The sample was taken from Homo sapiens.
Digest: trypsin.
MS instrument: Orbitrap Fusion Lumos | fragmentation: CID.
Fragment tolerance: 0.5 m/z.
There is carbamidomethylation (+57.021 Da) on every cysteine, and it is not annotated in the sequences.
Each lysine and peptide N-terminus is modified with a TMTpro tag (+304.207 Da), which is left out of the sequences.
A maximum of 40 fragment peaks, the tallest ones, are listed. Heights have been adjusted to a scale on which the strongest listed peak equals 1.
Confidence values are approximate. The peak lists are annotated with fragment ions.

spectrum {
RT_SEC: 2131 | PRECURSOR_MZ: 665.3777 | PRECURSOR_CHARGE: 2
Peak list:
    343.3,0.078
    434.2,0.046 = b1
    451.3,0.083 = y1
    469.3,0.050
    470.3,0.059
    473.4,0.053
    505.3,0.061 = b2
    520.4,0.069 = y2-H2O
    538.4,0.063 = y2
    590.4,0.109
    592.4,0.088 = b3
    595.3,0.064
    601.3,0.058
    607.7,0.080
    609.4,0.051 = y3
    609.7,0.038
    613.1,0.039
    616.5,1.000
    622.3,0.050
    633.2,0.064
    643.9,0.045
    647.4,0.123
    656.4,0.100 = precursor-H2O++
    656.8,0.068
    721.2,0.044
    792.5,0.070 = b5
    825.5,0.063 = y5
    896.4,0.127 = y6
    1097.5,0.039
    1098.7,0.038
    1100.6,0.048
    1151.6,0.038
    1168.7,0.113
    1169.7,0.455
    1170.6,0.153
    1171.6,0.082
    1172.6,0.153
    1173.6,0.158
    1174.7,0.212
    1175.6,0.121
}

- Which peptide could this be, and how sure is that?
  EASEASK, confident, 99%

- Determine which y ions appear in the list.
  y1, y2, y3, y5 and y6.